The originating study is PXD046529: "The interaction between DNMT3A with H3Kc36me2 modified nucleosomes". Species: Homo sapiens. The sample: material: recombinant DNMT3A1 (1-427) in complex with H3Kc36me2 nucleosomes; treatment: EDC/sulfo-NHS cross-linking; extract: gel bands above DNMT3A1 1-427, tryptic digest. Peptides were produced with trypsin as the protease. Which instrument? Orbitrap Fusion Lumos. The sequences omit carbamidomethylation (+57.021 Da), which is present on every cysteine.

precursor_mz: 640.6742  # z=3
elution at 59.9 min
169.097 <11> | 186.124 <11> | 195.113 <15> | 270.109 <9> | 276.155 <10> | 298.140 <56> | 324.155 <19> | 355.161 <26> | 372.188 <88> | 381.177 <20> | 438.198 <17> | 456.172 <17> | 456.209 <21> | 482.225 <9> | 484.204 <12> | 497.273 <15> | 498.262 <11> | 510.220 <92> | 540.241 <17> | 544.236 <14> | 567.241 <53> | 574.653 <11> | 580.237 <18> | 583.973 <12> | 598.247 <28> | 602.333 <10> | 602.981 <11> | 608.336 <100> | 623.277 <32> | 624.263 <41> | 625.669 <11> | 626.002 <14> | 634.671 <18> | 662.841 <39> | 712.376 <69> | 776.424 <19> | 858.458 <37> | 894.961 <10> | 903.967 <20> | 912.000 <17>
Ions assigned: [(276.155, "y2 +EK"), (858.458, "y7"), (498.262, "y8(2+) +H"), (662.841, "y11(2+) +TVE"), (712.376, "y12(2+) +V"), (776.424, "y13(2+) +K"), (574.653, "y15(3+) +GI"), (912.000, "y16(2+) +T"), (608.336, "y16(3+)"), (497.273, "b5"), (634.671, "p-H2O(3+)")]
Match: D[Dehydrated]TGIKVTVEHPDKLEEK [0.35]; else DT[Dehydrated]GIKVTVEHPDKLEEK [0.05]